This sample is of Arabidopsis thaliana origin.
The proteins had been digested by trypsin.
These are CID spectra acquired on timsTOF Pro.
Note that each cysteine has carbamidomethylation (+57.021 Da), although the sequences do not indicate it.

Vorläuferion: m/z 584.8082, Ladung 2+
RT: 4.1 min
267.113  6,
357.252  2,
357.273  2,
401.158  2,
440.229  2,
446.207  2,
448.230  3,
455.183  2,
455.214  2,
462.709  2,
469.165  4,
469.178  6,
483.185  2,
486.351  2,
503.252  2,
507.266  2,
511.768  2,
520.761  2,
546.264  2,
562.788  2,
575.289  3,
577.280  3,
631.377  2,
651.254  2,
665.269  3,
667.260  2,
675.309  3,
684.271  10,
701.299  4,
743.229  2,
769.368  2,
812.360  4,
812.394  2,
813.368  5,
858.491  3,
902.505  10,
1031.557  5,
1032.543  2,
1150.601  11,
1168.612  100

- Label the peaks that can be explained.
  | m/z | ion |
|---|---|
| 267.113 | b2 |
| 357.252 | y3 |
| 446.207 | b9-H2O 2+ |
| 455.214 | b9 2+ |
| 469.165 | b4 |
| 503.252 | b10-NH3 2+ |
| 507.266 | y10-H2O 2+ |
| 684.271 | b7 |
| 812.360 | b8 |
| 902.505 | y9 |
| 1031.557 | y10 |
| 1168.612 | parent |

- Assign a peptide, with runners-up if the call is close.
  HESDGGTKPLK - very likely

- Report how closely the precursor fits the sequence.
  The m/z should be 584.8015 in theory, so the error is +11.5 ppm.

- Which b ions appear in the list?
  b2, b4, b7, b8 and b9.

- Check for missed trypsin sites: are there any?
  There are none.